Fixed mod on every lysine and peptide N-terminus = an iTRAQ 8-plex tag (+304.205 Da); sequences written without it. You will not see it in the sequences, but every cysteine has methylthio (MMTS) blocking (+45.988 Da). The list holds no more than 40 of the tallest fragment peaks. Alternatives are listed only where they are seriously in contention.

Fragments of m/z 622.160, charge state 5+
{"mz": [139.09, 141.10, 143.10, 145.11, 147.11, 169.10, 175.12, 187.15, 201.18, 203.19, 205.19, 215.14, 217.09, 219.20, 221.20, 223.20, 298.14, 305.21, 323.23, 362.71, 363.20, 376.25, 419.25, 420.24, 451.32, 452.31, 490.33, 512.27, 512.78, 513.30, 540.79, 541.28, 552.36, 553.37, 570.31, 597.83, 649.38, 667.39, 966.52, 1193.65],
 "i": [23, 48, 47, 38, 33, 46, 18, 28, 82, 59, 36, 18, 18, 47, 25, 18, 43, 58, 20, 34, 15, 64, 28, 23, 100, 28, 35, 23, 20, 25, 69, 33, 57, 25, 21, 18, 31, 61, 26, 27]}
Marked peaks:
451.32	y1
552.36	y2
376.25	b1
513.30	b2
667.39	b4
362.71	b5++
419.25	b6++
966.52	b7
540.79	b9++
1193.65	b10
570.31	y7-H2O++
649.38	b4-H2O
305.21	cleaved tag
Suggested sequence: AHGPGLEGGLVGKPAEFTIDTK - probable
Modifications: only the fixed ones
Protein's organism: Homo sapiens
Neutral mass: 3105.764 Da
Order not shown by the fragments: G3-P4, V11-D20

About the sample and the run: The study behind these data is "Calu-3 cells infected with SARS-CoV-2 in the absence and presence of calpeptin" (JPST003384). This one is from Homo sapiens. Recorded for this sample: strain: Calu-3; material: cells. Digested with trypsin. Spectrometer: TripleTOF 5600.